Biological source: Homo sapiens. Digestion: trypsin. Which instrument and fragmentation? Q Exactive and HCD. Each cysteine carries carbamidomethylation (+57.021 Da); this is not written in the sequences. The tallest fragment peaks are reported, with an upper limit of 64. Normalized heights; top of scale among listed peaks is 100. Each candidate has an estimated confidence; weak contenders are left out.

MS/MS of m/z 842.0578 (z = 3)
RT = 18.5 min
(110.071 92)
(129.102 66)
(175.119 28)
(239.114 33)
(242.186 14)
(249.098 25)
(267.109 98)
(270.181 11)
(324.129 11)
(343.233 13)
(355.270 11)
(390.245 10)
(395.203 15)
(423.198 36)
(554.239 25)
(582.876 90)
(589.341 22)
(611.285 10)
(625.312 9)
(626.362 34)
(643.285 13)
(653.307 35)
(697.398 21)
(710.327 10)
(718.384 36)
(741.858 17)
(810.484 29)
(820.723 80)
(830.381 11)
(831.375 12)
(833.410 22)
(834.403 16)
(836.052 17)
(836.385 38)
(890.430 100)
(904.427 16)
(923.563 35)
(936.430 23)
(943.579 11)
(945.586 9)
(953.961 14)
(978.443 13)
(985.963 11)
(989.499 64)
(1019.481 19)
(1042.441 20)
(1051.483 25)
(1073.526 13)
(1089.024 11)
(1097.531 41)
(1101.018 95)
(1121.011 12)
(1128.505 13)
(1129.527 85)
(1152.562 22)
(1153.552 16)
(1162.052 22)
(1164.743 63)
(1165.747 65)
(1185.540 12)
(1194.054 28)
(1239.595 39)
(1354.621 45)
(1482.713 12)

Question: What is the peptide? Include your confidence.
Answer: HQ[Deamidated]GVMVGM[Oxidation]GQKDSYVGDEAQSKR
ID confidence: confident, 98%
Could also be: nothing close

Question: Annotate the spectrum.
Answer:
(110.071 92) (H immonium)
(129.102 66) (none)
(175.119 28) (y1+)
(239.114 33) (a2+)
(242.186 14) (none)
(249.098 25) (b2-H2O+)
(267.109 98) (b2+)
(270.181 11) (none)
(324.129 11) (b3+)
(343.233 13) (none)
(355.270 11) (none)
(390.245 10) (y3+)
(395.203 15) (a4+)
(423.198 36) (b4+)
(554.239 25) (b5+)
(582.876 90) (none)
(589.341 22) (y5+)
(611.285 10) (none)
(625.312 9) (a6+)
(626.362 34) (none)
(643.285 13) (b12++)
(653.307 35) (b6+)
(697.398 21) (none)
(710.327 10) (b7+)
(718.384 36) (y6+)
(741.858 17) (y13++)
(810.484 29) (none)
(820.723 80) (p-CH4SO+++)
(830.381 11) (none)
(831.375 12) (none)
(833.410 22) (y7+)
(834.403 16) (y15++)
(836.052 17) (p-H2O+++)
(836.385 38) (p-NH3+++)
(890.430 100) (y8+)
(904.427 16) (y17-CH4SO++)
(923.563 35) (none)
(936.430 23) (y17++)
(943.579 11) (none)
(945.586 9) (none)
(953.961 14) (y18-CH4SO++)
(978.443 13) (b10-CH4SO+)
(985.963 11) (y18++)
(989.499 64) (y9+)
(1019.481 19) (y19-CH4SO++)
(1042.441 20) (b10+)
(1051.483 25) (y19++)
(1073.526 13) (none)
(1089.024 11) (none)
(1097.531 41) (y21-CH4SO++)
(1101.018 95) (y20++)
(1121.011 12) (y21-NH3++)
(1128.505 13) (none)
(1129.527 85) (y21++)
(1152.562 22) (y10+)
(1153.552 16) (none)
(1162.052 22) (y22-CH4SO++)
(1164.743 63) (none)
(1165.747 65) (none)
(1185.540 12) (y22-NH3++)
(1194.054 28) (y22++)
(1239.595 39) (y11+)
(1354.621 45) (y12+)
(1482.713 12) (y13+)

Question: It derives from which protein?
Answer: Actin, cytoplasmic 2 (ACTG1, P63261), residues 40 to 62; it is shared, with other genes numbering 5.